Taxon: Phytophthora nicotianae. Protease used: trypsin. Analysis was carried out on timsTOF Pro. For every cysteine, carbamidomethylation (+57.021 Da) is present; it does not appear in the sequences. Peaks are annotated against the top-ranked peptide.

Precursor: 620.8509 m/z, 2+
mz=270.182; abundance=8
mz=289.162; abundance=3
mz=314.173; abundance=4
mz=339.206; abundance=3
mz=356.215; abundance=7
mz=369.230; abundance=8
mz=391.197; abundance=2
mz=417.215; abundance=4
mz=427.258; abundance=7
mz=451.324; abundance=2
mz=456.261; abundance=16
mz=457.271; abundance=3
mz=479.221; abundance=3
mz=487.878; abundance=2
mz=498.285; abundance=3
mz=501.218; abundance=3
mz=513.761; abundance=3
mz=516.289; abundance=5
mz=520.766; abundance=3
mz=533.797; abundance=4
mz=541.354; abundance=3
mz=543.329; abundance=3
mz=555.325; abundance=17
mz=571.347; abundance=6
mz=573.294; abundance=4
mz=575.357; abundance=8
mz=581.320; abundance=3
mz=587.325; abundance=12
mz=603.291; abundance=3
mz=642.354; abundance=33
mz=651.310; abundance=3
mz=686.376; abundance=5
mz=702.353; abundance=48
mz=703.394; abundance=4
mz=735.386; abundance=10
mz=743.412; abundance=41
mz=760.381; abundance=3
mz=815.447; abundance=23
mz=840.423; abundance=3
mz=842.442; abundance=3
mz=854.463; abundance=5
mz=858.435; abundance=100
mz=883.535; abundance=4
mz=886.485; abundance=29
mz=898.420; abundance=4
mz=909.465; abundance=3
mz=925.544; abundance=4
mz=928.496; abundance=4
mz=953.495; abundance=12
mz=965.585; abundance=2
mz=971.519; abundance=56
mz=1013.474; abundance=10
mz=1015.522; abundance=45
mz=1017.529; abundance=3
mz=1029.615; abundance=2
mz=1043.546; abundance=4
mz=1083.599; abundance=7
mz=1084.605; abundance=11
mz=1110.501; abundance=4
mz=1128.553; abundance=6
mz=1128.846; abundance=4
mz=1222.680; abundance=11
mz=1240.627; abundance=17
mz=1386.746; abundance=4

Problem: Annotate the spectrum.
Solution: 369.230 is y3 +PPR, 456.261 is y4 +S, 555.325 is y5 +V, 642.354 is y6 +S, 743.412 is y7 +T, 858.435 is y8 +D, 971.519 is y9 +L, 1084.605 is y10 +I, 270.182 is b3 +GVI, 498.285 is b5 +LD, 686.376 is b7 +TS, 840.423 is y8-H2O, 953.495 is y9-H2O, 533.797 is y10-H2O 2+, 581.320 is b6-H2O, 854.463 is b9-H2O

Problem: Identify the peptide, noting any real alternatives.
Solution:
1) GVILDTSVSPPR 99%
Looks chimeric with: ILEAIDAVQNR, charge 2, m/z 621.35; its peaks: 289.162 is y2, 427.258 is b4, 516.289 is y4, 587.325 is y5, 702.353 is y6, 1015.522 is y9